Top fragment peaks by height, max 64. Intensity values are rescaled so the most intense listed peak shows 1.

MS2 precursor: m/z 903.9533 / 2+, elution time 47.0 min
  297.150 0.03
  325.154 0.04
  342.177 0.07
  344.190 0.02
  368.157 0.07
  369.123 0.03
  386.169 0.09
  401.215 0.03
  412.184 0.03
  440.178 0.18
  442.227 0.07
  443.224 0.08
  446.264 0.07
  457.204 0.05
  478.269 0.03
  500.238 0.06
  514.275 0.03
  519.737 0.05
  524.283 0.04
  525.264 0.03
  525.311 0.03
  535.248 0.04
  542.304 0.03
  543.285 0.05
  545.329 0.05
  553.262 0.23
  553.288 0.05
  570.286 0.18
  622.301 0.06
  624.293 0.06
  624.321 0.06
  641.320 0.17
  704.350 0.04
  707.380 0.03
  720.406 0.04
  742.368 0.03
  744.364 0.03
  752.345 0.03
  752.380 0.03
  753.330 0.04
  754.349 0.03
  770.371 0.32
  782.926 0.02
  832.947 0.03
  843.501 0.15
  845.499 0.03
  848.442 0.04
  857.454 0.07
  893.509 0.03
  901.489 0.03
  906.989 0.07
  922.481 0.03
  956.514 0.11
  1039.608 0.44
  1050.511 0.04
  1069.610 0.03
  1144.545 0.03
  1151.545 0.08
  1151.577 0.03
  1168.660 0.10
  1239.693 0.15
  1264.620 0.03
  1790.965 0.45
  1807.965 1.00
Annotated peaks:
y10	848.442
y12	1050.511
y13	1151.545
y14	1264.620
b5	442.227
b6	543.285
y14-17^2	624.321
b4-18	325.154
b6-18	525.264
Assignment: VN(+0.98)GAVTITDSAAASATTAGK (0.45)

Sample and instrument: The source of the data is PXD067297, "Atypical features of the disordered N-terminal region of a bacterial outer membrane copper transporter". This sample is of Caulobacter vibrioides NA1000 origin. The digestion used trypsin. The spectra were recorded on timsTOF Pro.